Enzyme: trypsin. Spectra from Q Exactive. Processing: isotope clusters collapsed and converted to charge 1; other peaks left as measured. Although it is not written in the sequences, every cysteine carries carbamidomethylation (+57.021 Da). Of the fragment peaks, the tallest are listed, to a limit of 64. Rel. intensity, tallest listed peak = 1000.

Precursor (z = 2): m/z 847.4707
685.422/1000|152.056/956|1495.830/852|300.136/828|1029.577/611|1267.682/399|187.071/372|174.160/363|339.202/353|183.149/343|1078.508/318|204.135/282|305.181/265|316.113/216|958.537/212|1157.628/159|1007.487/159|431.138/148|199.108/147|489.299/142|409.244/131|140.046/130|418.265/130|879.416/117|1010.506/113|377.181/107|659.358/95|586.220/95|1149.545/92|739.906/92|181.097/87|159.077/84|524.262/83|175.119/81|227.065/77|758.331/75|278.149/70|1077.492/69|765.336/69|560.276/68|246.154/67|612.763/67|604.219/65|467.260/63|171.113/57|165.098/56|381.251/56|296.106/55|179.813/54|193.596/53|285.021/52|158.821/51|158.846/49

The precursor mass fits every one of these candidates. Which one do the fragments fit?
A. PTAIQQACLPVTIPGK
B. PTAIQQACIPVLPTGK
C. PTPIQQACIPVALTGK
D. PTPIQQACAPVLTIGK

The answer is C. b and y ions with a match: 3 for A, 4 for B, 11 for C and 8 for D.

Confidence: 99%
Fragment assignments: 204.135 y2+; 305.181 y3+; 418.265 y4+; 489.299 y5+; 685.422 y7+; 958.537 y9+; 1029.577 y10+; 1157.628 y11+; 1495.830 y14+; 199.108 b2+; 409.244 b4+; 1267.682 y12-H2O+; 739.906 y14-NH3++; 181.097 b2-H2O+; 278.149 b3-H2O+; 171.113 a2+; 381.251 a4+; 159.077 TG internal; 339.202 PIQ internal; 467.260 PIQQ internal